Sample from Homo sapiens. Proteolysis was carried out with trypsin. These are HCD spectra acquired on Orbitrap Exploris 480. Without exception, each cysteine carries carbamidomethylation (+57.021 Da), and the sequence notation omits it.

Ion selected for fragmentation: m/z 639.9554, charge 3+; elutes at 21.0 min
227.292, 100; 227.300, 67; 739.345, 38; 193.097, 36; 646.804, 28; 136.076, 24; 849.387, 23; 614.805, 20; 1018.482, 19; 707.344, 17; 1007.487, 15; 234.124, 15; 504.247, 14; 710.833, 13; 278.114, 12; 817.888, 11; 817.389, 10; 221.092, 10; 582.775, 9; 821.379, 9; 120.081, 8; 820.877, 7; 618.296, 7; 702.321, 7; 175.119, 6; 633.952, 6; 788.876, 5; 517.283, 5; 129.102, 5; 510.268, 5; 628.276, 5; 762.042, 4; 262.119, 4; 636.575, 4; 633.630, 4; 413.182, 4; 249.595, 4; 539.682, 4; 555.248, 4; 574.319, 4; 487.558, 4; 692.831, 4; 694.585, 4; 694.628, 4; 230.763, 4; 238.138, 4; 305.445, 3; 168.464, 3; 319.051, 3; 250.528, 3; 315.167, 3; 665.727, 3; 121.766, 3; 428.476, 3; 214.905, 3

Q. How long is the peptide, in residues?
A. It contains 18 residues.

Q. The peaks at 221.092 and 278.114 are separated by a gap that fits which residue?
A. Delta = 57.022; match: glycine (G) (residue mass 57.021).

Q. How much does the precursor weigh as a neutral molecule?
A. It is 1916.844 Da, since (m/z − 1.00728) × 3 gives that value.

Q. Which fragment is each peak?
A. y1 +R 175.119, y4 +RGE 517.283, y10^2+ 582.775, y11^2+ +A 618.296, y12^2+ +G 646.804, y13^2+ +Q 710.833, y14^2+ +G 739.345, y15^2+ +Y 820.877, y16^2+ +G 849.387, b2 +GY 221.092, b3 +G 278.114, y12-CH4SO^2+ 614.805, y13-NH3^2+ 702.321, y14-CH4SO^2+ 707.344, y15-CH4SO^2+ 788.876, y16-CH4SO^2+ 817.389, a2 193.097, precursor-H2O^3+ 633.952, imm(Y) 136.076, y16-CH4SO^2+ isotope 817.888, y15^2+ isotope 821.379

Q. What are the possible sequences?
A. GYGYGQGAGTLNM[Oxidation]DRGER
Estimated confidence: very strong, 99%
Could also be: n/a

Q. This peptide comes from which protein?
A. Cysteine and glycine-rich protein 2 (CSRP2, Q16527), residues 70 to 87.

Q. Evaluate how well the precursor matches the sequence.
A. Theoretical m/z = 639.9551, thus error = +0.4 ppm.